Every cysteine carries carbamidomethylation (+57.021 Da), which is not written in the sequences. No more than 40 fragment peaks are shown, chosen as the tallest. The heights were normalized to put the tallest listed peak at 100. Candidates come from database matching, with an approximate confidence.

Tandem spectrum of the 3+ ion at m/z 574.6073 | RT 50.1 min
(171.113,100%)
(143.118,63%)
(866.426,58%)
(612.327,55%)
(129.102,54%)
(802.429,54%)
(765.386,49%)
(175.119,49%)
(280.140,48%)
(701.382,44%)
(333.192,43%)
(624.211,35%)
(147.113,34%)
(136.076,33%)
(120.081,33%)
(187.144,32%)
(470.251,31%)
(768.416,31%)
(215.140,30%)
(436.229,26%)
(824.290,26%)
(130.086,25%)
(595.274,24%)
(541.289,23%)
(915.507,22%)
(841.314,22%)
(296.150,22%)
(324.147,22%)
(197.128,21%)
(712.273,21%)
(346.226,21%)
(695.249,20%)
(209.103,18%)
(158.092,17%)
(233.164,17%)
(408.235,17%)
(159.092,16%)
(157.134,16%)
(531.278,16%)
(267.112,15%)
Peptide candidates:
* QMHEDAELGVAAHWK, 99%
Modified residues: none
Calculated mass: 1720.7991 Da
Bonds covered: 8 of 14
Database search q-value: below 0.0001
Species: Proteus mirabilis
Measured neutral mass: 1720.800 Da
Residues whose order the peaks leave open: Q1-A6, G9-V10
Ion assignments: 129.102 = y1-H2O, 130.086 = y1-NH3, 147.113 = y1, 159.092 = imm(W), 280.140 = internal AAH, 333.192 = y2, 470.251 = y3, 541.289 = y4, 612.327 = y5, 624.211 = b5-NH3, 695.249 = b6-NH3, 712.273 = b6, 768.416 = y7, 824.290 = b7-NH3, 841.314 = b7

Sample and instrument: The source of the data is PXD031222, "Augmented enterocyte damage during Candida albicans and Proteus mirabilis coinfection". Species listed for the study: Candida albicans and Proteus mirabilis HI4320. Sample details: strain: HI4320; medium: KBM cell culture medium; treatment: none (unconditioned medium); time: 5 h. The proteins had been digested by trypsin. MS used: Q Exactive HF.